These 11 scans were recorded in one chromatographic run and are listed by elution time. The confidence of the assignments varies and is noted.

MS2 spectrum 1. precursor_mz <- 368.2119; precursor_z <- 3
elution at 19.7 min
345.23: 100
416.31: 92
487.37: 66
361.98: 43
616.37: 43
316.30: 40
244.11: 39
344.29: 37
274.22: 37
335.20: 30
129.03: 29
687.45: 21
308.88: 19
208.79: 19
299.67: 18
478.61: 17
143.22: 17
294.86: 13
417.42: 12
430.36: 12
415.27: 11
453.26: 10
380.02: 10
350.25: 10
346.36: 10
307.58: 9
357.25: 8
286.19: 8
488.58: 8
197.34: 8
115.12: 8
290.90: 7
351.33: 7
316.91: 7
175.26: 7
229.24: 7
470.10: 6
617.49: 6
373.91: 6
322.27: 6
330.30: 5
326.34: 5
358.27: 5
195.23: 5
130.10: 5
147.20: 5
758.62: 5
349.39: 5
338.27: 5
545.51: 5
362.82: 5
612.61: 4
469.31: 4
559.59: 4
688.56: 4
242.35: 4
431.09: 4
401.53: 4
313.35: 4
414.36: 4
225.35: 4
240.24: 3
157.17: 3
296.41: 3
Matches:
1. LKSDTAAAAVR [0.90]
Modified residues: none; Precursor error: -0.3 ppm; Cleavages seen: 7 of 10; Observed mass: 1101.614 Da; Residues the ladder does not order: L1-K2, S3-D4, T5-A6
Labelled peaks: 157.17 is y1-H2O, 175.26 is y1, 208.79 is y4++, 242.35 is b2, 244.11 is y5++, 274.22 is y2, 299.67 is b6-H2O++, 308.88 is b6++, 330.30 is y7++, 335.20 is b7-H2O++, 344.29 is b7++, 345.23 is y3, 380.02 is b8++, 415.27 is b9++, 416.31 is y4, 417.42 is y4 M+1, 487.37 is y5, 616.37 is b6, 617.49 is b6 M+1, 687.45 is b7, 688.56 is b7 M+1

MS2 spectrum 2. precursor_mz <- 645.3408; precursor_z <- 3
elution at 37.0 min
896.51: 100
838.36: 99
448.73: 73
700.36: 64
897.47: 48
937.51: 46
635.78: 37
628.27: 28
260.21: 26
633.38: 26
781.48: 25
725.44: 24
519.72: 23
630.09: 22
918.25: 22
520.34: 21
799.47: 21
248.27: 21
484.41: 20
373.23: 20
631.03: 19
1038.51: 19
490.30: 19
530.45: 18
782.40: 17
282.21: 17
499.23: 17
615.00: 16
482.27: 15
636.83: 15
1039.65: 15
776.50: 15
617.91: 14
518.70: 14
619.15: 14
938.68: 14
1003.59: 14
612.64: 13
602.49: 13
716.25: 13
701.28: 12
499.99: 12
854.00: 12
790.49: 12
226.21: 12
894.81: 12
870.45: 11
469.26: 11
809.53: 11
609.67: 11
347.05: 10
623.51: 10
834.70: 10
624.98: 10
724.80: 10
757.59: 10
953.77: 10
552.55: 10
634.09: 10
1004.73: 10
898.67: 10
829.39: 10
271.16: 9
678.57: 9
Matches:
1. VC(cam)LLH(cam)EKTPVSEHVTK [0.15]
2. VC(cam)LLHE(cam)KTPVSEHVTK [0.15]
3. VC(cam)LLHEK(cam)TPVSEHVTK [0.10]
Observed mass: 1933.001 Da
Labelled peaks under the best match: 248.27 is y2, 260.21 is b2, 373.23 is b3, 448.73 is y8++, 469.26 is b7++ or b4-NH3, 484.41 is y4, 499.23 is y9++, 519.72 is b8++, 617.91 is b10++, 700.36 is y6, 701.28 is y6 M+1, 799.47 is y7, 838.36 is y14++, 896.51 is y8, 897.47 is y8 M+1, 918.25 is y15++, 937.51 is b7, 938.68 is b7 M+1, 1038.51 is b8, 1039.65 is b8 M+1

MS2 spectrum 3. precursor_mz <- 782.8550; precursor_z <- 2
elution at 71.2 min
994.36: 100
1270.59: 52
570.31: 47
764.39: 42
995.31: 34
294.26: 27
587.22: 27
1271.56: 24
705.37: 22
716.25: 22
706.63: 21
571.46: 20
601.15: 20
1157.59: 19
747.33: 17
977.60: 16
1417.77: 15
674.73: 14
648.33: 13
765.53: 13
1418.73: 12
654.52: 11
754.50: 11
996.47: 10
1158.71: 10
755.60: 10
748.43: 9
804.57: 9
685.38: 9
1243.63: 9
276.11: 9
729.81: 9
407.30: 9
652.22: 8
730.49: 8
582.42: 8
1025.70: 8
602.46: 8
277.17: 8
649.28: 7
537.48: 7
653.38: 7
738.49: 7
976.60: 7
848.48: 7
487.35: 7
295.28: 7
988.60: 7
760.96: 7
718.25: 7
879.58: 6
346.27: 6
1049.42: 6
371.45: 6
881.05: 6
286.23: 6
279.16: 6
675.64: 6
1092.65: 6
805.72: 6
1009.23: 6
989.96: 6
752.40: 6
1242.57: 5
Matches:
1. (carb)-GTRDDEYDYLFK [0.75]
Observed mass: 1563.695 Da
Labelled peaks: 276.11 is y2-H2O, 294.26 is y2, 407.30 is y3, 570.31 is y4, 571.46 is y4 M+1, 685.38 is y5, 848.48 is y6, 977.60 is y7, 1092.65 is y8, 1243.63 is a10

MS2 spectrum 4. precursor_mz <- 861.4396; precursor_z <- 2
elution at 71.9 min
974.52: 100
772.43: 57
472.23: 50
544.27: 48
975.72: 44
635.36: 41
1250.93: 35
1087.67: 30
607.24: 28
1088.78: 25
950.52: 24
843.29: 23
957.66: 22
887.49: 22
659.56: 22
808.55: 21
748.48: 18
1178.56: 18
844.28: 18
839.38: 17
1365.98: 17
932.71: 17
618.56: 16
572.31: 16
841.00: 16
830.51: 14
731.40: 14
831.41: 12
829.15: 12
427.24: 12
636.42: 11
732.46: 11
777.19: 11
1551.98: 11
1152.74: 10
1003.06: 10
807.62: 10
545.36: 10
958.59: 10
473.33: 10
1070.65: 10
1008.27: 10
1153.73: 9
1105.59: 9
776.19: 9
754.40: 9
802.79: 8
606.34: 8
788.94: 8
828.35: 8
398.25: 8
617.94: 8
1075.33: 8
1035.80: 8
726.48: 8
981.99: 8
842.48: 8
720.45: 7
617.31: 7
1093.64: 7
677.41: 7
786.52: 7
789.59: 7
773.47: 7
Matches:
1. (cam)-IGEDYISDLDQLRK [0.70]
Observed mass: 1720.865 Da
Labelled peaks: 398.25 is y3-H2O, 472.23 is b4, 473.33 is b4 M+1, 544.27 is y4, 545.36 is y4 M+1, 607.24 is a5, 617.31 is b5-H2O, 635.36 is b5, 636.42 is b5 M+1, 659.56 is y5, 720.45 is a6, 748.48 is b6, 772.43 is y6, 773.47 is y6 M+1, 887.49 is y7, 950.52 is b8, 974.52 is y8, 975.72 is y8 M+1, 1070.65 is y9-NH3, 1087.67 is y9, 1088.78 is y9 M+1, 1178.56 is b10, 1250.93 is y10, 1365.98 is y11, 1551.98 is y13

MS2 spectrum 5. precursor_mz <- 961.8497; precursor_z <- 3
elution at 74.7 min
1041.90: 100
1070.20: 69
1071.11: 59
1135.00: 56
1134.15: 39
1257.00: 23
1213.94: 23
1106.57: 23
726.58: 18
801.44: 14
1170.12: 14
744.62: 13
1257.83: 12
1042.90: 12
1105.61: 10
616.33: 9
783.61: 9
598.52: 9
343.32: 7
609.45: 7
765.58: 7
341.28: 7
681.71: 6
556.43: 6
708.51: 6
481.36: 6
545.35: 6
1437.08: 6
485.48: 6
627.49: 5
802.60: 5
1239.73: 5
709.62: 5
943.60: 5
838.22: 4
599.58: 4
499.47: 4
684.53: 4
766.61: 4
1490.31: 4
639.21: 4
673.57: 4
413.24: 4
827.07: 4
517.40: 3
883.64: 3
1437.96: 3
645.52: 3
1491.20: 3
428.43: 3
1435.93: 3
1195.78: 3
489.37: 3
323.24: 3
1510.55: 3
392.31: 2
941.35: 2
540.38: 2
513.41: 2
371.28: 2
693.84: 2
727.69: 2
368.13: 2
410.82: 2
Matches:
1. VTAVSSAGAGPPAVLDQPVHIQEITEAPK with an M+1 precursor [0.90]
Modified residues: none; Cleavages seen: 5 of 28; Protein's organism: Mus musculus; Observed mass: 2882.527 Da (M+1 peak); Residues the ladder does not order: V1-V4, S5-A7, P11-K29
Labelled peaks: 371.28 is b4, 598.52 is b7-H2O, 599.58 is b7-H2O M+1, 616.33 is b7, 726.58 is b9-H2O, 727.69 is b9-H2O M+1, 744.62 is b9, 783.61 is b10-H2O, 801.44 is b10, 802.60 is b10 M+1, 1041.90 is y19++, 1070.20 is y20++, 1105.61 is y21++, 1134.15 is y22++, 1170.12 is y23++ or b24++, 1257.00 is y25++

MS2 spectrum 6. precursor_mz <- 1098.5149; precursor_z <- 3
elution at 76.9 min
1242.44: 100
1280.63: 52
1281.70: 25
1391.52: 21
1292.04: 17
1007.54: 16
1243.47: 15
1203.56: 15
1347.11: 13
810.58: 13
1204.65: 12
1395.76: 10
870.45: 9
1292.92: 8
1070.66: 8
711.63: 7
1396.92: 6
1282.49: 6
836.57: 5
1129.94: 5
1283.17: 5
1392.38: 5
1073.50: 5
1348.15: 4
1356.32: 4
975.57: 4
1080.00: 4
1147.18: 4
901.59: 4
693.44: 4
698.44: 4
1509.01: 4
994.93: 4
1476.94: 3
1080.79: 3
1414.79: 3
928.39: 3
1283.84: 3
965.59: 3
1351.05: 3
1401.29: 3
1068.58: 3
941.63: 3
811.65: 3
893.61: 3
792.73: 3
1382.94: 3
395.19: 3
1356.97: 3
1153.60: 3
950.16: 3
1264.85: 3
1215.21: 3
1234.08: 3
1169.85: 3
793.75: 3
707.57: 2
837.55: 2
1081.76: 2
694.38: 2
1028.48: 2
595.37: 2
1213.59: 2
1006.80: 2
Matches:
1. LVEGLAQVPQ(deam)GHC(cam)EEHLDPLSIYC(cam)EQDR [0.70]
Observed mass: 3292.523 Da
Labelled peaks: 711.63 is b7, 810.58 is b8, 811.65 is b8 M+1, 870.45 is y6, 893.61 is b16++, 950.16 is b17++, 1007.54 is b18++, 1070.66 is y8, 1203.56 is b22-H2O++, 1242.44 is y20++, 1280.63 is y10, 1281.70 is y10 M+1, 1292.04 is y21++, 1347.11 is y22-H2O++, 1356.32 is y22++, 1391.52 is y23++, 1395.76 is y11, 1396.92 is y11 M+1, 1476.94 is y25++

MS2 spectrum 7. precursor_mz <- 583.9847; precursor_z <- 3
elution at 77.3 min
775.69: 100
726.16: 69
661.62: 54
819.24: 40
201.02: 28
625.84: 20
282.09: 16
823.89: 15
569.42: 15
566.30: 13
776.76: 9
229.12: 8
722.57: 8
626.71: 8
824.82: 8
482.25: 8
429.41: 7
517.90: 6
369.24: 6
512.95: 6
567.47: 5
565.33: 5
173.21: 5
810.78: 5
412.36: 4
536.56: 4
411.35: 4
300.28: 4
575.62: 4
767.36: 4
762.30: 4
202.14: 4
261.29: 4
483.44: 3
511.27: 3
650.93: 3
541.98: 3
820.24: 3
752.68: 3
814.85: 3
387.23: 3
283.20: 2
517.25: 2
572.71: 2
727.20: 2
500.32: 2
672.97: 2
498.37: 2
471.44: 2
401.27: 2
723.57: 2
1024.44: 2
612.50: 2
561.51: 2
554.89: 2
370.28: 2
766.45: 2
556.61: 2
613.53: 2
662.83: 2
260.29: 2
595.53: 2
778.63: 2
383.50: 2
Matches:
1. LSVEALNSLTGEFK(cam)GK [0.50]
2. LSVEALNSLTGEFKGK(cam) [0.15]
3. LSVEALNSLTGE(cam)FKGK [0.05]
Observed mass: 1748.932 Da
Labelled peaks under the best match: 173.21 is a2, 201.02 is b2, 300.28 is b3, 411.35 is b4-H2O, 429.41 is b4, 500.32 is b5, 536.56 is y4, 569.42 is y10++, 625.84 is y11++, 661.62 is y12++, 722.57 is y6, 723.57 is y6 M+1, 726.16 is y13++, 775.69 is y14++, 819.24 is y15++

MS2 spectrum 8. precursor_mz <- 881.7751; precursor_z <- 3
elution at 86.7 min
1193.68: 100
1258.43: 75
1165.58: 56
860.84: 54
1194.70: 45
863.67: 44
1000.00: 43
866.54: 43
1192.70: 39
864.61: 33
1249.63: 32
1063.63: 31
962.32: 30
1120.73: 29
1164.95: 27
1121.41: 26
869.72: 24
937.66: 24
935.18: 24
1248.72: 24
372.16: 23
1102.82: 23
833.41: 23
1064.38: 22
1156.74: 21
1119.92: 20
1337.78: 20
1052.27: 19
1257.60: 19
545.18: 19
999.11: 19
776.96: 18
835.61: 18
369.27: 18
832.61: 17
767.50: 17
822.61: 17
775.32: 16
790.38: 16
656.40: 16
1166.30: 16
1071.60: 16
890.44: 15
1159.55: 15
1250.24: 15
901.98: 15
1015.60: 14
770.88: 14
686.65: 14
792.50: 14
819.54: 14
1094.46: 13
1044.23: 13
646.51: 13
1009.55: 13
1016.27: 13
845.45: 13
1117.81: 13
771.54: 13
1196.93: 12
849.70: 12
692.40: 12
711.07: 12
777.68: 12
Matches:
1. KQFLEELLTTQC(cam)DRFSQEEIK with an M+1 precursor [0.80]
Observed mass: 2642.303 Da (M+1 peak)
Labelled peaks: 372.16 is y3-NH3, 646.51 is y5 or b5, 656.40 is y10++, 770.88 is y12++, 775.32 is b6, 999.11 is y16++ or b16++, 1063.63 is y17++, 1119.92 is y18++, 1193.68 is y19++, 1248.72 is b20++ or y20-H2O++, 1257.60 is y20++

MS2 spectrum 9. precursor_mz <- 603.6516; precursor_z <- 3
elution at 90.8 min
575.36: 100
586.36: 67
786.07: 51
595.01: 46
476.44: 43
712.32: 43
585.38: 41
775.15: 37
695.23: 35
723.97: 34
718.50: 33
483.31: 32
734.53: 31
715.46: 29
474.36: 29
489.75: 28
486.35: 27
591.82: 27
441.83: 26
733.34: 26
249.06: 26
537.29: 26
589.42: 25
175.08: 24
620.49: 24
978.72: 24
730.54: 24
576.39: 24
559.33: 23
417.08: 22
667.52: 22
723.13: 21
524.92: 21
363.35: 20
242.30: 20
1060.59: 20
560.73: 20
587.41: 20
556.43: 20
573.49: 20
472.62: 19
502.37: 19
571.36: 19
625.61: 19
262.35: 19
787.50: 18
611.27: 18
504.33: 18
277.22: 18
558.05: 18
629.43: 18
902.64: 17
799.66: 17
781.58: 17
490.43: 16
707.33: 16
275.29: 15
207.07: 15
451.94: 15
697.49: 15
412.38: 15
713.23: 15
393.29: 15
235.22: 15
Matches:
1. (cam)-GFGSDKESILELITSR [0.50]
2. GFGSDK(cam)ESILELITSR [0.15]
3. GFGSDKE(cam)SILELITSR [0.05]
Observed mass: 1807.933 Da
Labelled peaks under the best match: 175.08 is y1, 262.35 is y2 or b2, 363.35 is y3, 476.44 is y4, 489.75 is b9++, 589.42 is y5, 667.52 is b12++, 718.50 is y6, 723.97 is b13++

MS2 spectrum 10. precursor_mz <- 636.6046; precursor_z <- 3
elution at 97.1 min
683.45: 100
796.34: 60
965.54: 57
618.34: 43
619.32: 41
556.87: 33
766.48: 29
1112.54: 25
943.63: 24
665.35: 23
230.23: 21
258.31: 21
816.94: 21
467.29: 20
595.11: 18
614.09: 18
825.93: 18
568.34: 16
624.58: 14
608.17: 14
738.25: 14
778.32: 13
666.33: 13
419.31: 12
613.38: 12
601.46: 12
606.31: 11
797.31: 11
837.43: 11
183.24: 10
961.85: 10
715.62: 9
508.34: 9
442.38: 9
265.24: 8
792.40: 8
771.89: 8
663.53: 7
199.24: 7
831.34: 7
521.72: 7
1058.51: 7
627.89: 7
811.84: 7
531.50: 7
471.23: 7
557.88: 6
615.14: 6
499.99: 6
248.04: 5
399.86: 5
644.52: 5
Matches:
1. (cam)-TVMDDFAQFLDTC(cam)C(cam)K [0.70]
Observed mass: 1906.792 Da
Labelled peaks: 230.23 is a2, 258.31 is b2, 419.31 is b7++, 467.29 is y3, 556.87 is b9++, 568.34 is y4, 613.38 is b10++, 665.35 is y5-H2O, 683.45 is y5, 766.48 is b6, 792.40 is b13-H2O++, 796.34 is y6, 797.31 is y6 M+1, 816.94 is y13-H2O++, 825.93 is y13++, 837.43 is b7, 943.63 is y7, 965.54 is b8, 1112.54 is b9

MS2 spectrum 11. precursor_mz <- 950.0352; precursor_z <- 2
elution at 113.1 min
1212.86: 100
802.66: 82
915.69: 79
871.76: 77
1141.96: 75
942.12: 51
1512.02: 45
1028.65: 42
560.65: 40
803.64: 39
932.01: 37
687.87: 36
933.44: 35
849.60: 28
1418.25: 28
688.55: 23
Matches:
1. M(ox)ASPVAIAAQAGKLLRER with an M+1 precursor [0.30]
2. MASP(ox)VAIAAQAGKLLRER with an M+1 precursor [0.10]
Observed mass: 1898.056 Da (M+1 peak)
Labelled peaks under the best match: 871.76 is y7, 1141.96 is y10, 1212.86 is y11

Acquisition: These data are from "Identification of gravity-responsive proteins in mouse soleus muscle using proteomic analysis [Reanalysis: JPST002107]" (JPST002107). Biological source: Mus musculus. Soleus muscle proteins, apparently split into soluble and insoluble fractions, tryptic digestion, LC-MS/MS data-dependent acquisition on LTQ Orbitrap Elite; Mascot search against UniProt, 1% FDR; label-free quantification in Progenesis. Protease used: trypsin. The instrument was LTQ Orbitrap Elite, and the fragmentation method was CID. Expect fragment mass errors of up to 0.5 m/z.